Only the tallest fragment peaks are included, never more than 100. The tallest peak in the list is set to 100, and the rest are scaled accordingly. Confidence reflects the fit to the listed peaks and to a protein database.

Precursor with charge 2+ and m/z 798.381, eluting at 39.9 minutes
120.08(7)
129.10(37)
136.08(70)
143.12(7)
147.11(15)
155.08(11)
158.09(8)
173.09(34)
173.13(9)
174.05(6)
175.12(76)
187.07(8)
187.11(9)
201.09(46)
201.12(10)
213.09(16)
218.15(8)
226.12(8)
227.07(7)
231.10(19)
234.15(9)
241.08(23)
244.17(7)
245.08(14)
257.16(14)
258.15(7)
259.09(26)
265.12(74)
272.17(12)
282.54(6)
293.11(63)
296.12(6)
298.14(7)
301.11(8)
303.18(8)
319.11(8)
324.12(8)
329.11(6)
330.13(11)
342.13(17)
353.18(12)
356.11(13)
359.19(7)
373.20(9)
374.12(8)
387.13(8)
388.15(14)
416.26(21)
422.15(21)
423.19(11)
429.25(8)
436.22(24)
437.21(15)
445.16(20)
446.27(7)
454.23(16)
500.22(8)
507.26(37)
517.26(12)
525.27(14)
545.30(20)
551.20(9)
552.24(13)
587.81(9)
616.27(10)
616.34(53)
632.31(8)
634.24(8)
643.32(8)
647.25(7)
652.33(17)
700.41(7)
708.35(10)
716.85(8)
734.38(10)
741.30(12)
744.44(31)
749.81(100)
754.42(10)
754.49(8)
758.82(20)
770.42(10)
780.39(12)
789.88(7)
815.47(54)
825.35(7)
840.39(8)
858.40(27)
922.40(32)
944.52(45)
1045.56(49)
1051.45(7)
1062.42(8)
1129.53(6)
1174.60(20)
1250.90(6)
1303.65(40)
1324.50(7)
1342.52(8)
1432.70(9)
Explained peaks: 136.08 -> Imm-Y, 158.09 -> y1-NH3+, 173.09 -> internal-EA-CO, 175.12 -> y1+, 201.09 -> internal-EA, 213.09 -> internal-ET-H2O, 231.10 -> internal-ET, 241.08 -> internal-EE-H2O, 259.09 -> internal-EE, 265.12 -> a2+, 293.11 -> b2+, 303.18 -> y2+, 416.26 -> y3+, 422.15 -> b3+, 545.30 -> y4+, 551.20 -> b4+, 587.81 -> y10++, 616.34 -> y5+, 634.24 -> b5-H2O+, 643.32 -> y11-H2O++, 652.33 -> y11++, 716.85 -> y12++, 744.44 -> y6+, 815.47 -> y7+, 944.52 -> y8+, 1045.56 -> y9+, 1174.60 -> y10+, 1303.65 -> y11+
Potential peptides:
1. YEEETEAKAELQR (prob. 99%)
Modifications: none; Molecular formula: C67H106N18O27; Monoisotopic mass: 1594.7475 Da; Measured neutral mass: 1594.747 Da

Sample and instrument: Sample organism: Homo sapiens. Fragmentation method: HCD.